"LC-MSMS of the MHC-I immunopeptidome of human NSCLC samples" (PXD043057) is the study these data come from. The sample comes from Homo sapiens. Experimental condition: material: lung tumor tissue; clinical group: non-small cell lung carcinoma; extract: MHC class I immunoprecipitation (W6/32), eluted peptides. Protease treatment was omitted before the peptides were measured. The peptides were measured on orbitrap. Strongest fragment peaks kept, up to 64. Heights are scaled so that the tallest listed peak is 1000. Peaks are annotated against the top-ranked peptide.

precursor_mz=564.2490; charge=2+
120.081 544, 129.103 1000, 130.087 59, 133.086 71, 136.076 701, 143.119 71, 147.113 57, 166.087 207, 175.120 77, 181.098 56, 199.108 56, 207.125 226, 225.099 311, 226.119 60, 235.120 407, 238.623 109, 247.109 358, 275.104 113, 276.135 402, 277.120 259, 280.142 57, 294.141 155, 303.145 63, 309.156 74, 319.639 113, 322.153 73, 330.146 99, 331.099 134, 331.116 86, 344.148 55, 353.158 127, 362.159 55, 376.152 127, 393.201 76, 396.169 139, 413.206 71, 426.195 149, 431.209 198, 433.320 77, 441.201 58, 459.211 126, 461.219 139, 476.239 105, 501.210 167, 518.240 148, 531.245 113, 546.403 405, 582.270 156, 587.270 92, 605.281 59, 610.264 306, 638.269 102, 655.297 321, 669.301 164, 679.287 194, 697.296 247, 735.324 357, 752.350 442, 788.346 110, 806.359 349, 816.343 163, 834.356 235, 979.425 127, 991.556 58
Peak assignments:
- 166.087: y1+ +F
- 431.209: y3+ +HQ
- 518.240: y4+ +S
- 655.297: y5+ +H
- 752.350: y6+ +P
- 275.104: b2+ +(pyro)-QY
- 376.152: b3+ +T
- 610.264: b5+ +PH
- 697.296: b6+ +S
- 834.356: b7+ +H
- 276.135: y2-H2O+
- 277.120: y2-NH3+
- 501.210: y4-NH3+
- 638.269: y5-NH3+
- 319.639: y5-NH3++
- 735.324: y6-NH3+
- 679.287: b6-H2O+
- 816.343: b7-H2O+
- 247.109: a2+
- 582.270: a5+
- 669.301: a6+
- 806.359: a7+
- 181.098: internal TP-H2O
- 199.108: internal TP
- 207.125: internal PH-CO
- 225.099: internal HS
- 235.120: internal PH
- 322.153: internal PHS
- 344.148: internal HSH-H2O
- 353.158: internal SHQ
- 362.159: internal HSH
- 459.211: internal PHSH
- 587.270: internal PHSHQ
- 120.081: imm(F)
- 136.076: imm(Y)
Top hit: (pyro)-QYTPHSHQF (confidence 0.99)
Mods: cyclisation to pyroglutamate on the N-terminus
Chemical formula: C52H66N14O15
Intensity explained: 67%
Organism: Homo sapiens
Neutral mass: 1126.483 Da